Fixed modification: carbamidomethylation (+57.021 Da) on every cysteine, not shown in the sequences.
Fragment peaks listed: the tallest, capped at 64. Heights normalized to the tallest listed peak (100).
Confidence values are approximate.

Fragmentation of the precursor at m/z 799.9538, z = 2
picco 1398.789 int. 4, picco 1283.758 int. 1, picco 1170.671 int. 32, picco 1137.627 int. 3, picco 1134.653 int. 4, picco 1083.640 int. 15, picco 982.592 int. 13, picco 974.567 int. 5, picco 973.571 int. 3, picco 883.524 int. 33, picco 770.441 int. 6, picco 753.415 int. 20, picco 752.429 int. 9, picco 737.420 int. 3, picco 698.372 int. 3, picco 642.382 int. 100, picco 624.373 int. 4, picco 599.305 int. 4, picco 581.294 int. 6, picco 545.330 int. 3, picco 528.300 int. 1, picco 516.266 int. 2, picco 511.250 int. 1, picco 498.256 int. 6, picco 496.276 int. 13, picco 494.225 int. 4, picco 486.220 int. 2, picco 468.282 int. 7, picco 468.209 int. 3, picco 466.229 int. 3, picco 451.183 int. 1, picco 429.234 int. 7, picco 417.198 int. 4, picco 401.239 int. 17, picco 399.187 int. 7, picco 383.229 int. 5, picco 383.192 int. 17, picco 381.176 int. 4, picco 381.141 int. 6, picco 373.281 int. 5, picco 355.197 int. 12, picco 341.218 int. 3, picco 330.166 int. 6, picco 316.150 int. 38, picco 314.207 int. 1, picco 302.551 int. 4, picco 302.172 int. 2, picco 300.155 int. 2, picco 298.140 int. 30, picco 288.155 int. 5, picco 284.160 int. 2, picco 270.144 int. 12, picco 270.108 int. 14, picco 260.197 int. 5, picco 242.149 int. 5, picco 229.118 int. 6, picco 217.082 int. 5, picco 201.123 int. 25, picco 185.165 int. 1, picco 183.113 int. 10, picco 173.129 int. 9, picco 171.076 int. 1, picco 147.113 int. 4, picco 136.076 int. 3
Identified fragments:
- 147.113: y1 +K
- 260.197: y2 +L
- 373.281: y3 +I
- 545.330: y5 +GD
- 642.382: y6 +P
- 770.441: y7 +Q
- 883.524: y8 +L
- 982.592: y9 +V
- 1083.640: y10 +T
- 1170.671: y11 +S
- 1283.758: y12 +I
- 1398.789: y13 +D
- 201.123: b2 +VT
- 316.150: b3 +D
- 429.234: b4 +I
- 516.266: b5 +S
- 528.300: y5-NH3
- 624.373: y6-H2O
- 752.429: y7-H2O
- 753.415: y7-NH3
- 183.113: b2-H2O
- 298.140: b3-H2O
- 498.256: b5-H2O
- 599.305: b6-H2O
- 698.372: b7-H2O
- 173.129: a2
- 288.155: a3
- 401.239: a4
- 217.082: internal TD
- 229.118: internal DI
- 242.149: internal LQ
- 270.108: internal PGD
- 284.160: internal IST-H2O
- 302.172: internal IST
- 314.207: internal TVL
- 330.166: internal TDI
- 341.218: internal VLQ
- 383.192: internal PGDI
- 417.198: internal TDIS
- 496.276: internal PGDIL
Assignment: VTDISTVLQPGDILK
Confidence: very high, 99%
Chemical formula: C71H123N17O24 | Theoretical neutral mass: 1597.8927 Da | Explained intensity: 83% | Bonds covered: 12 of 14 | Source protein: Small ribosomal subunit protein bS1c (KK1_025545, A0A151SCV5) | Location: 297-311 | Measured neutral mass: 1597.893 Da

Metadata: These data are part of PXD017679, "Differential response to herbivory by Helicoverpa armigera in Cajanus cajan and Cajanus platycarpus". This sample is of Cajanus cajan origin. The sample: material: leaf. Enzyme: trypsin. Recorded on Q Exactive HF.